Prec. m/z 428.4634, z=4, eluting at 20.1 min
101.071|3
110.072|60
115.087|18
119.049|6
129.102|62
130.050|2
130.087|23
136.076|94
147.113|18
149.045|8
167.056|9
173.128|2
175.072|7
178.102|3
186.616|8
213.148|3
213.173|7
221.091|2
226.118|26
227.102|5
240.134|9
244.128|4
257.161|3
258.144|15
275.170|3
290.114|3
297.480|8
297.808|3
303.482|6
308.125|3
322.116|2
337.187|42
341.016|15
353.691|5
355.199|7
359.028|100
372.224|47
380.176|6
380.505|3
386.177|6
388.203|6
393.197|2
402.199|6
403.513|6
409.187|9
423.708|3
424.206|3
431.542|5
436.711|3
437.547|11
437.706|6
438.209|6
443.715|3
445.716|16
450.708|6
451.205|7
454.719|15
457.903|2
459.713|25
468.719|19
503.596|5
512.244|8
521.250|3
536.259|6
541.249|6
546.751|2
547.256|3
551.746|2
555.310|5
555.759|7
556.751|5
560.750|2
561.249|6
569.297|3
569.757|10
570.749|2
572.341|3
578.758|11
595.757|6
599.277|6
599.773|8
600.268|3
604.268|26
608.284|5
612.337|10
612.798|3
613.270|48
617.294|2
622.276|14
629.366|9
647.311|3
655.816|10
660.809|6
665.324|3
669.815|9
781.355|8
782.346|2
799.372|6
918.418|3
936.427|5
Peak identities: no assignments
Best candidate: unknown
Measured neutral mass: 1709.824 Da

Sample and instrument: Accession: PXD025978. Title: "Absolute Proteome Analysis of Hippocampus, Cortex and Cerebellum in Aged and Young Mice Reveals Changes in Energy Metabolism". Sample organism: Mus musculus. Experimental condition: strain: C57BL/10J; extract: SDS lysate, MED FASP LysC and trypsin digest. The proteins underwent trypsin digestion. MS instrument: Q Exactive HF | fragmentation: HCD.